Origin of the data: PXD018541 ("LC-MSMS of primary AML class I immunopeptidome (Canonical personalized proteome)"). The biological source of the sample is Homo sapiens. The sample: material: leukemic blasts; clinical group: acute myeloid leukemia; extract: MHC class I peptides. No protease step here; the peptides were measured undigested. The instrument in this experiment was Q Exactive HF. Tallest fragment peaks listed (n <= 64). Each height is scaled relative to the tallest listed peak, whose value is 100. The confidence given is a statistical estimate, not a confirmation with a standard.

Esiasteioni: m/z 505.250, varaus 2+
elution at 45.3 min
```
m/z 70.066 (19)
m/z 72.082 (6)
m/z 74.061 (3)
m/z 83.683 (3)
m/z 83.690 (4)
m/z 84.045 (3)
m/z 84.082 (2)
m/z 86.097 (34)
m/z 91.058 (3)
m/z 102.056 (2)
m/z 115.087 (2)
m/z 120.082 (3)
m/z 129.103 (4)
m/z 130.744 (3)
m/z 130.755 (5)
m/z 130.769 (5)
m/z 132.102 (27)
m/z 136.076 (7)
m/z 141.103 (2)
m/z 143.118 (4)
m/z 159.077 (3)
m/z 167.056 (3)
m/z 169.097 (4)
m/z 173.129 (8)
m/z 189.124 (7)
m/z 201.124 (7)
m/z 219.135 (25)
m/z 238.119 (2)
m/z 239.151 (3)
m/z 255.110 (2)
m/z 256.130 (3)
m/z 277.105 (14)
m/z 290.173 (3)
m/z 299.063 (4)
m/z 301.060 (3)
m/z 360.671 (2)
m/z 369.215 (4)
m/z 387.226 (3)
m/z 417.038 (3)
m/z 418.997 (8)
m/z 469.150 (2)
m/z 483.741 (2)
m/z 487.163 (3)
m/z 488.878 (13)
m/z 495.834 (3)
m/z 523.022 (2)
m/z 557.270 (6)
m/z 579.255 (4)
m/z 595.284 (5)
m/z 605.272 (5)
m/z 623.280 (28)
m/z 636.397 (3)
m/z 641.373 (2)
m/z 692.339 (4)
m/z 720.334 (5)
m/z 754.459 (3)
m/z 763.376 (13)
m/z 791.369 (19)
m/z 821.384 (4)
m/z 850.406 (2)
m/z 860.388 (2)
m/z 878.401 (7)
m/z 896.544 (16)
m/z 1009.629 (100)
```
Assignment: DRYSTPASL - 0.99
Modified residues: none; Elemental formula: C43H68N12O16; Calculated mass: 1008.4876 Da; Backbone bonds with an ion: 4 of 8; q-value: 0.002; Protein: Structure-specific endonuclease subunit MUS81 (MUS81, Q96NY9); Residues: 495-503; Measured neutral mass: 1008.485 Da; Residues the ladder does not order: D1-T5
What each peak is: immonium P = 70.066 | immonium T = 74.061 | immonium L/I = 86.097 | y1 = 132.102 | immonium Y = 136.076 | y2-H2O = 201.124 | y2 = 219.135 | internal PAS-H2O = 238.119 | b2-NH3 = 255.110 | internal PAS = 256.130 | y3 = 290.173 | b6++ = 360.671 | y4-H2O = 369.215 | y4 = 387.226 | a5 = 595.284 | b5-H2O = 605.272 | b5 = 623.280 | a6 = 692.339 | b6 = 720.334 | a7 = 763.376 | b7 = 791.369 | a8 = 850.406 | b8-H2O = 860.388 | b8 = 878.401